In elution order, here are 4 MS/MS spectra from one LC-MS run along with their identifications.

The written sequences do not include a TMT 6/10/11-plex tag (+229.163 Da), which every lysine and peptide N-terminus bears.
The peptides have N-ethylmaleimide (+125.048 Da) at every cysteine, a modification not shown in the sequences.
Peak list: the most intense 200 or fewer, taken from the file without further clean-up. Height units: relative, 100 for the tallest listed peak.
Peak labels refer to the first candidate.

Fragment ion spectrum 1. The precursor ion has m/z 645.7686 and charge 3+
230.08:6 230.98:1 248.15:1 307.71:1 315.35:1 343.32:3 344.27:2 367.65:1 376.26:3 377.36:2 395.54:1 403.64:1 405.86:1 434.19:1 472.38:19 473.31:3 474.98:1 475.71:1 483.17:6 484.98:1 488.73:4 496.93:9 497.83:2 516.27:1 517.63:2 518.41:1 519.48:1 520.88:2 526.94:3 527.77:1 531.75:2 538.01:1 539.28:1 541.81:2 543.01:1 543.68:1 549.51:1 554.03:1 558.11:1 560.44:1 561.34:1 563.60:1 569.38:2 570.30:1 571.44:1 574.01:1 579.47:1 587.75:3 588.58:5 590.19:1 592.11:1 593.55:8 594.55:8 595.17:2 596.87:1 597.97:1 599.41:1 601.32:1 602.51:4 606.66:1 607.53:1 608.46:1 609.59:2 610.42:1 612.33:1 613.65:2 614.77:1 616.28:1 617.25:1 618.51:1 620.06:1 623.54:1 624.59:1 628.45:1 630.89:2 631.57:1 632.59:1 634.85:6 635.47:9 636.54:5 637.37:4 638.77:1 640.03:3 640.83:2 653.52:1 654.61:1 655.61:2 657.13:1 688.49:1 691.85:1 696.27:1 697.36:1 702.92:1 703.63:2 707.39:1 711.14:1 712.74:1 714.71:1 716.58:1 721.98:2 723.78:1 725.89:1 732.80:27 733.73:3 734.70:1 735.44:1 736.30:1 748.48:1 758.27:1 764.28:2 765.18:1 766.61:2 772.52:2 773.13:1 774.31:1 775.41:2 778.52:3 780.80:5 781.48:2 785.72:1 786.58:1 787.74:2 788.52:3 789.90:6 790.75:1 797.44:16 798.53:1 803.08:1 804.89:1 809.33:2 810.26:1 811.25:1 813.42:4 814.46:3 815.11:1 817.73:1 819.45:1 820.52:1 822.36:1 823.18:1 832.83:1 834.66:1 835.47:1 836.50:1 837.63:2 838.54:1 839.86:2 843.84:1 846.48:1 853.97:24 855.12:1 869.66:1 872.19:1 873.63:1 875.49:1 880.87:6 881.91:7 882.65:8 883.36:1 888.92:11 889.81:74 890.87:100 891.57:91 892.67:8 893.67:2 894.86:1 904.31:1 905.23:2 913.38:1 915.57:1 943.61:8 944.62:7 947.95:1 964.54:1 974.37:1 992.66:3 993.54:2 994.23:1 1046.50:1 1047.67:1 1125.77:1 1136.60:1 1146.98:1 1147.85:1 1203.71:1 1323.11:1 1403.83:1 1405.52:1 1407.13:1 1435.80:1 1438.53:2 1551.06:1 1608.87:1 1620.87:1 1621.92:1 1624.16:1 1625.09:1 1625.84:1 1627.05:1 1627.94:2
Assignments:
- y6 2+, 732.80
- b2 or y4 2+, 472.38
- y7 2+, 797.44
- b4 2+, 496.93
- b3, 635.47
- y4, 943.61
- b7 2+, 780.80
- b1, 343.32
- p-H2O 3+, 640.03
- y1, 376.26
- b4, 992.66
- b4 13C, 993.54
Proposed peptide: LEYKPIKK, 0.99
Precursor mass error: +5.1 ppm | Bond coverage: 5 of 7 | Order taken from the database: P5-K7

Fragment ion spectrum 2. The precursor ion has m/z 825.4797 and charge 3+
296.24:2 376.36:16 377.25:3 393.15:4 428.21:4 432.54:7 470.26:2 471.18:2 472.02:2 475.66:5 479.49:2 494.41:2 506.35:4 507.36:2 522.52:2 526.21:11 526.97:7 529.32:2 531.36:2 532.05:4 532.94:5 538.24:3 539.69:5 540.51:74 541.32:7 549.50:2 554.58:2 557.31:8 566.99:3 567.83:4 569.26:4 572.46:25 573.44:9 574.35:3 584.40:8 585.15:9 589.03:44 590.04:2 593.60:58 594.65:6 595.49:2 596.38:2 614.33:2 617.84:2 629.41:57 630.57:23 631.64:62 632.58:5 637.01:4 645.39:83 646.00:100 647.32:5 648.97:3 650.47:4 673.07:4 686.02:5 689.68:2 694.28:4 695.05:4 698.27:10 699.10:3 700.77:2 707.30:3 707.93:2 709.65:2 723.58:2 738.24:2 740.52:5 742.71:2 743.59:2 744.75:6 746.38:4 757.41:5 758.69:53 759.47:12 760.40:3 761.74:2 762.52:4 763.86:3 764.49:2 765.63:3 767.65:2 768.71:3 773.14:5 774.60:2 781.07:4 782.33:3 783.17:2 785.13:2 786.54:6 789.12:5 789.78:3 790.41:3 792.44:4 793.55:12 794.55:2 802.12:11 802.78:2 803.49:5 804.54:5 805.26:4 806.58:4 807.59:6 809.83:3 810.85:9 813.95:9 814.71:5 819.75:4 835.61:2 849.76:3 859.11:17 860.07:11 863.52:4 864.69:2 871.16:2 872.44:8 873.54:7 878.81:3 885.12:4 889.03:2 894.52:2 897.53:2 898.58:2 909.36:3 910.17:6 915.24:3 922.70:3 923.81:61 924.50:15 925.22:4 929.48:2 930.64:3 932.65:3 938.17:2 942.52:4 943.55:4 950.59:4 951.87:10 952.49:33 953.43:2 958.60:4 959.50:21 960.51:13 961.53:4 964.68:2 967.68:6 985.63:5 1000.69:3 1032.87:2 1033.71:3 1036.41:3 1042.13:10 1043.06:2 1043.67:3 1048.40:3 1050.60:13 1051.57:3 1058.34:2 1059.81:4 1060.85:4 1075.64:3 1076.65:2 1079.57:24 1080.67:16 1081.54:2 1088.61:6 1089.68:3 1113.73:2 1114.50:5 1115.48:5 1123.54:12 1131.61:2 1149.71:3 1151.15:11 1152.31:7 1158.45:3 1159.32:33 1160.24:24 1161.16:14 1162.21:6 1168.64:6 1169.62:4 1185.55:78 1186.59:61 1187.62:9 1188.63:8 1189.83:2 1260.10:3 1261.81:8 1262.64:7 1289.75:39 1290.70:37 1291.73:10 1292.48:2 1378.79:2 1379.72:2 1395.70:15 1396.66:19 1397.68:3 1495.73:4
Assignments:
- b7 2+, 645.39
- y9, 1185.55
- b5 2+, 540.51
- y9 13C, 1186.59
- b12 2+, 923.81
- y9 2+, 593.60
- y4, 629.41
- b9 2+ or y5, 758.69
- b6 2+, 589.03
- b7, 1289.75
- b7 13C, 1290.70
- b13 2+, 952.49
- y3, 572.46
- b5, 1079.57
- y4 13C, 630.57
- y7, 959.50
- b11 2+, 859.11
- y1, 376.36
- b5 13C, 1080.67
- y11, 1395.70
- y7 13C, 960.51
- b10 2+, 802.12
- y11 2+, 698.27
- y3 13C, 573.44
- y6, 872.44
- y8, 1088.61
- b1, 393.15
- b3, 863.52
- b4, 950.59
- b2, 506.35
- y8 13C, 1089.68
- y1 13C, 377.25
- b3 13C, 864.69
Proposed peptide: YLKSEPIPESNEGPVK, 0.99
Precursor mass error: +5.5 ppm | Bond coverage: 14 of 15 | Order taken from the database: P14-V15

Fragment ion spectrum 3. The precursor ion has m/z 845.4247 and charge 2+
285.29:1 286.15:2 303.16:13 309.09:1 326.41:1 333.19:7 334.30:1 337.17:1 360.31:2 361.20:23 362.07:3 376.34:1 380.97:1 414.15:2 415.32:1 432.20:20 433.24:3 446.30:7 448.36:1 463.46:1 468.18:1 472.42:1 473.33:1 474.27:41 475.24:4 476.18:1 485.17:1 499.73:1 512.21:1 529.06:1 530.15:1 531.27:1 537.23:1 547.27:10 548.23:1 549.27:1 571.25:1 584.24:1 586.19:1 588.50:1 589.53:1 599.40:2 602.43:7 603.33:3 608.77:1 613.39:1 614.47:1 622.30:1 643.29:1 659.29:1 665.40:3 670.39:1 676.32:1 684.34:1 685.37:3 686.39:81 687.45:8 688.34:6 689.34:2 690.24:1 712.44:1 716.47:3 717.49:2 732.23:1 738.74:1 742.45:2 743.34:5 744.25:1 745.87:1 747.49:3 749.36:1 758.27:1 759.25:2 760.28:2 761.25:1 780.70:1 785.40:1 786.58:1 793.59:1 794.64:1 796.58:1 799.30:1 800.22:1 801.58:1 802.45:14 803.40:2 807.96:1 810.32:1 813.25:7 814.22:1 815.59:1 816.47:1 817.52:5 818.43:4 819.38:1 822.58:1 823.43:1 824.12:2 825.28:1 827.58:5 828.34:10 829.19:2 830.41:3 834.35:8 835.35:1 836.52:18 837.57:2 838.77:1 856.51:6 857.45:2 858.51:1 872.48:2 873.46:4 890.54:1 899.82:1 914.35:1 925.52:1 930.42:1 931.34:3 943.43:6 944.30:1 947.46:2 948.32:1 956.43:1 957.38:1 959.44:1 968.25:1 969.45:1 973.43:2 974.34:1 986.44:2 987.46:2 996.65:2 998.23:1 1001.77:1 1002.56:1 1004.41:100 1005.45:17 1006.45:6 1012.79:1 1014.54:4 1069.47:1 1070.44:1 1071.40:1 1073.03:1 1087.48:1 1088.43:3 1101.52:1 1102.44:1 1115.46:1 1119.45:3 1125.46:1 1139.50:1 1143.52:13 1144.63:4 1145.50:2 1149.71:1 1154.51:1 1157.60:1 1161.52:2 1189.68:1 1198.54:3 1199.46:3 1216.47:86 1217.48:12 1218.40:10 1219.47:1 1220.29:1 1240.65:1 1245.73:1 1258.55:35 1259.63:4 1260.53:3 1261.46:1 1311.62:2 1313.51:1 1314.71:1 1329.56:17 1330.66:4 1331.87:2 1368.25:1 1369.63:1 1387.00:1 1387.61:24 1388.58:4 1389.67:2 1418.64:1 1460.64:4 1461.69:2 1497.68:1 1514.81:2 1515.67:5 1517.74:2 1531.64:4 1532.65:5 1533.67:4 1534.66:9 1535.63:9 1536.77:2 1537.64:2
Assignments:
- y9, 1004.41
- y11, 1216.47
- b4, 686.39
- b2, 474.27
- b10, 1258.55
- b11, 1387.61
- b1, 361.20
- y3, 432.20
- p-H2O 2+, 836.52
- y9 13C, 1005.45
- y12, 1329.56
- b9, 1143.52
- y2, 303.16
- y11 13C, 1217.48
- y4, 547.27
- b4 13C, 687.45
- y7, 834.35
- a1, 333.19
- a2, 446.30
- b6, 856.51
- b7, 943.43
- b5, 743.34
- b12, 1515.67
- b10 13C, 1259.63
- b11 13C, 1388.58
- y12 13C, 1330.66
- b8, 1014.54
- b9 13C, 1144.63
- b2 13C, 475.24
- b1 13C, 362.07
- y11-H2O, 1198.54
- y12 2+, 665.40
- y10, 1119.45
- y3 13C, 433.24
- y9-H2O, 986.44
- b6 13C, 857.45
- y7 13C, 835.35
- b7 13C, 944.30
- y4 13C, 548.23
- b5 13C, 744.25
Proposed peptide: MLPDGLSAEDEQR, 0.99
Precursor mass error: +6.3 ppm | Bond coverage: 12 of 12 | Order taken from the database: none

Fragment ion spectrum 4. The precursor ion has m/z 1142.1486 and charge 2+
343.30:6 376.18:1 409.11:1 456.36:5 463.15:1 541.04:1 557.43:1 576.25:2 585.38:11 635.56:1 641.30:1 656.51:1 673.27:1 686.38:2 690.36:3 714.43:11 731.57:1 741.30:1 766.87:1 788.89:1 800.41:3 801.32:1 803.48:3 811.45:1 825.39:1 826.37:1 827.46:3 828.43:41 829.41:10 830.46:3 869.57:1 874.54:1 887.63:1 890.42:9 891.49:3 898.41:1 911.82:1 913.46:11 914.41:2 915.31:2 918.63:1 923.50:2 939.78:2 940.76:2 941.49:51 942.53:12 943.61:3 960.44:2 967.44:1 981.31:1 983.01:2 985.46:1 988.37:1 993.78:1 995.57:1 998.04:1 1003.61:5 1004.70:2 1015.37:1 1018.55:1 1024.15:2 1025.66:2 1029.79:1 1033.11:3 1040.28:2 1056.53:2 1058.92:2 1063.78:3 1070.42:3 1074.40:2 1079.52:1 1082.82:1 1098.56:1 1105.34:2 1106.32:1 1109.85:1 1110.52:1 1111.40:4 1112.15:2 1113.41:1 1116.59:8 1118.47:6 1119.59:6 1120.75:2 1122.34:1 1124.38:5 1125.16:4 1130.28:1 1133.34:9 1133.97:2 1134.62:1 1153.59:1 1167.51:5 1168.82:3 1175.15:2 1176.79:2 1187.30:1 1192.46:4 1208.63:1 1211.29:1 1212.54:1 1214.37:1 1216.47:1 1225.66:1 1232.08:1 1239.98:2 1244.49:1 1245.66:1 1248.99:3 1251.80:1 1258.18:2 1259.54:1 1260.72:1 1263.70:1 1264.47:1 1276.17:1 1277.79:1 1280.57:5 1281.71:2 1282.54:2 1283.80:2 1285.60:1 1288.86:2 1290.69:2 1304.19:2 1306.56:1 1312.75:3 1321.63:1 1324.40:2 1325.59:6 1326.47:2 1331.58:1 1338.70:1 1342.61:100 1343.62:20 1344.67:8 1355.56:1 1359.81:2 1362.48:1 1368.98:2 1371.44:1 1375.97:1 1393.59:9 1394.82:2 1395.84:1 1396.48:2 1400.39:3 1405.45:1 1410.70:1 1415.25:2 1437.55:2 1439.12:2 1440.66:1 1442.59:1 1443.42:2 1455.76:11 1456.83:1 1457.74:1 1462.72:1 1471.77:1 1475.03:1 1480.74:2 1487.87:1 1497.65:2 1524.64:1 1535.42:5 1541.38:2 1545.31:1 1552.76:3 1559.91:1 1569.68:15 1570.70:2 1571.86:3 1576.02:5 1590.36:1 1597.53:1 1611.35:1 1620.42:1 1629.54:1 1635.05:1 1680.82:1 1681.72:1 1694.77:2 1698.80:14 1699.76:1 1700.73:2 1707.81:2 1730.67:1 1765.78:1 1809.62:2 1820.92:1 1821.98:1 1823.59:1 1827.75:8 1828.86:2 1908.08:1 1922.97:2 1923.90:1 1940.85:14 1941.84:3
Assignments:
- y12, 1342.61
- b6, 941.49
- b5, 828.43
- y12 13C, 1343.62
- y14, 1569.68
- y17, 1940.85
- y15, 1698.80
- b6 13C, 942.53
- b4, 714.43
- y13, 1455.76
- a6, 913.46
- b3, 585.38
- b5 13C, 829.41
- p-H2O 2+, 1133.34
- y8, 890.42
- b10, 1393.59
- y10, 1116.59
- y16, 1827.75
- y12-NH3, 1325.59
- b1, 343.30
- y9, 1003.61
- b9, 1280.57
- b2, 456.36
- b12-H2O, 1576.02
- b8, 1167.51
- y6, 690.36
- a5, 800.41
- y8 13C, 891.49
- y7, 803.48
- y14-NH3, 1552.76
- y17 13C, 1941.84
- y12-NH3 13C, 1326.47
- y5, 576.25
- y9 13C, 1004.70
- y17-H2O, 1922.97
- y14 13C, 1570.70
- b9 13C, 1281.71
- a4, 686.38
- y16 13C, 1828.86
- y13 13C, 1456.83
- y15 13C, 1699.76
- y17-H2O 13C, 1923.90
Proposed peptide: IIEENIPELLSLNLSSNR, 0.99
Precursor mass error: +6.2 ppm | Bond coverage: 12 of 17 | Order taken from the database: P7-E8, L14-R18

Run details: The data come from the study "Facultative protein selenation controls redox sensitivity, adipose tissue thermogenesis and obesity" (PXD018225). Sample species: Mus musculus. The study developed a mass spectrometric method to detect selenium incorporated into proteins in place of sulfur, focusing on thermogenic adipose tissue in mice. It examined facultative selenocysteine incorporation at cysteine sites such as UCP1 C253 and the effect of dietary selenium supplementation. Proteolytic enzyme: trypsin. Acquired on LTQ Orbitrap Velos with CID. The fragment scans are low resolution (about ±0.5 m/z).